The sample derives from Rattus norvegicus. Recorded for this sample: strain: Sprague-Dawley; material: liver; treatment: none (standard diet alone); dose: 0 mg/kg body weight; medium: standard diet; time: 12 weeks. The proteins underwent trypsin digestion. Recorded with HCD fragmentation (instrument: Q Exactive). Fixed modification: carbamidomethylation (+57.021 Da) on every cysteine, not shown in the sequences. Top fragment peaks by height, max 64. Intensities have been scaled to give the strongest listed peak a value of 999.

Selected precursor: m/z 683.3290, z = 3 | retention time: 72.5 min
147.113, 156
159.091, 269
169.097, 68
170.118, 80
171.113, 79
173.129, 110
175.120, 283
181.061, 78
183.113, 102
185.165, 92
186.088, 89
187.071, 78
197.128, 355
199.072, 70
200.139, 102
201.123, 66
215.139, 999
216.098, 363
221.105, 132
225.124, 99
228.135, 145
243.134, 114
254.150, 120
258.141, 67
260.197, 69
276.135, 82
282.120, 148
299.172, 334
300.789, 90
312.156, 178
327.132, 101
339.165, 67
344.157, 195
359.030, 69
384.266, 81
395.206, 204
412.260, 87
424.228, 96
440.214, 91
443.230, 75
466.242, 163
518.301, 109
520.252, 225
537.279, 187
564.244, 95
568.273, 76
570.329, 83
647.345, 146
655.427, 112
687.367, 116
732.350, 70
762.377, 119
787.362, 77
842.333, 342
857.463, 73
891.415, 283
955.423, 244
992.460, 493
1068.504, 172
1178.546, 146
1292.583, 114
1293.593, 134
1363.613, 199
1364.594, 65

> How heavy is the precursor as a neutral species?
First m/z − 1.00728, then × 3: 2046.965 Da.

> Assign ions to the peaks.
215.139 (a2); 992.460 (y8); 299.172 (internal QVA); 891.415 (y7); 175.120 (y1); 159.091 (imm. W); 1363.613 (y11); 344.157 (internal SQQ); 312.156 (b3-H2O); 1178.546 (y9); 647.345 (y5); 1293.593 (y10 iso1); 762.377 (y6); 243.134 (b2); 1292.583 (y10); 518.301 (y4); 225.124 (b2-H2O); 440.214 (b4-H2O); 787.362 (y13-NH3^2); 568.273 (b5-H2O)

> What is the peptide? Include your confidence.
EISQQVANWTEDENTKR
Posterior probability: 99%

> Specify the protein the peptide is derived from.
Polyamine oxidase (Paox, A0A8I6AEP5), residues 215 to 231.

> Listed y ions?
y1, y4, y5, y6, y7, y8, y9, y10 and y11.

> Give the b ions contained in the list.
b2.

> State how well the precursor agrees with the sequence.
Since the calculated m/z is 683.3275, the error works out to +2.2 ppm.